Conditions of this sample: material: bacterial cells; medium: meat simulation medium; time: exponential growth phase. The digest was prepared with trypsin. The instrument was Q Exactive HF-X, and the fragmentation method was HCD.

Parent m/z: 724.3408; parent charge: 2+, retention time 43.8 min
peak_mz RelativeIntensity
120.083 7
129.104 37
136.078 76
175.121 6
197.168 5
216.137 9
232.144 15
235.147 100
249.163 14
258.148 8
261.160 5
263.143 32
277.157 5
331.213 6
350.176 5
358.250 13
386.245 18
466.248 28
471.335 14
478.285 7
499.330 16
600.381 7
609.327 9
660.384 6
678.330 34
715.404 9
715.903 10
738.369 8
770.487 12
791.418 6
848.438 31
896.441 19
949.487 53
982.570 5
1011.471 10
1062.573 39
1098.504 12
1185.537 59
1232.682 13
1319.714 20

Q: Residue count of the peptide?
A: Residue count: 13.

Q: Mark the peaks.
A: 175.121 = y1, 232.144 = y2, 331.213 = y3, 478.285 = y4, 609.327 = y5, 738.369 = y6, 896.441 = y8, 1011.471 = y9, 1098.504 = y10, 1185.537 = y11, 263.143 = b2, 350.176 = b3, 235.147 = a2, 120.083 = F immonium, 136.078 = Y immonium

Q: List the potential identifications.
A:
* YVSSDGTEMFVGR - 99%

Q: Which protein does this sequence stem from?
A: Rqc2 homolog RqcH (fbnA, A0A1D2KVW8, Brochothrix thermosphacta), residues 450 to 462.